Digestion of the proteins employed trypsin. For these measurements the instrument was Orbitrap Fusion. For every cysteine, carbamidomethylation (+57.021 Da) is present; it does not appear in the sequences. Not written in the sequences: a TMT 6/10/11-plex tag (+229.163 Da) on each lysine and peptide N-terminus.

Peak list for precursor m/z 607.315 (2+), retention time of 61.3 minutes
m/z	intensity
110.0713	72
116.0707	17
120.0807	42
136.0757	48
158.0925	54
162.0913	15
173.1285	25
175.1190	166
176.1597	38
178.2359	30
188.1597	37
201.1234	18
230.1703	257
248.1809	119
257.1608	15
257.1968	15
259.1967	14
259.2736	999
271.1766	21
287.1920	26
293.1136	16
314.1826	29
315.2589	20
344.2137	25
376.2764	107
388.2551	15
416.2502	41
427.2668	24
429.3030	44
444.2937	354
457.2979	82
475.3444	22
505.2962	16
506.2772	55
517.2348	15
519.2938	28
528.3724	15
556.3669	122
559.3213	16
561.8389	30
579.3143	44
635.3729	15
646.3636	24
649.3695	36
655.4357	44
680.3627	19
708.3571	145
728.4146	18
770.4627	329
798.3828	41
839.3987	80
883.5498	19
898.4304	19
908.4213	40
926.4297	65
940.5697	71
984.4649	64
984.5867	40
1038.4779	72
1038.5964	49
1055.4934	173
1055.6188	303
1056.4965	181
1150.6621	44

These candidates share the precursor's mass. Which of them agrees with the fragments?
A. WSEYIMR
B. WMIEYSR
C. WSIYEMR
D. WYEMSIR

Candidate D. Totals of matched b and y ions: 3 for A, 3 for B, 3 for C and 8 for D.

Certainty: secure, 99%
Fragment ions: 175.1190 -> y1 +R; 506.2772 -> y4 +MSI; 798.3828 -> y6 +YE; 416.2502 -> b1 +W; 579.3143 -> b2 +Y; 708.3571 -> b3 +E; 839.3987 -> b4 +M; 926.4297 -> b5 +S; 158.0925 -> y1-NH3; 271.1766 -> y2-NH3; 908.4213 -> b5-H2O; 388.2551 -> a1; 680.3627 -> a3; 898.4304 -> a5; 136.0757 -> Y immonium; 230.1703 -> tag ion
Likely co-fragmented peptide: GGLVVDIGVR (2+), giving 344.2137 -> b2; 444.2937 -> y4; 457.2979 -> b3; 556.3669 -> b4; 559.3213 -> y5; 655.4357 -> b5; 770.4627 -> b6; 883.5498 -> b7; 940.5697 -> b8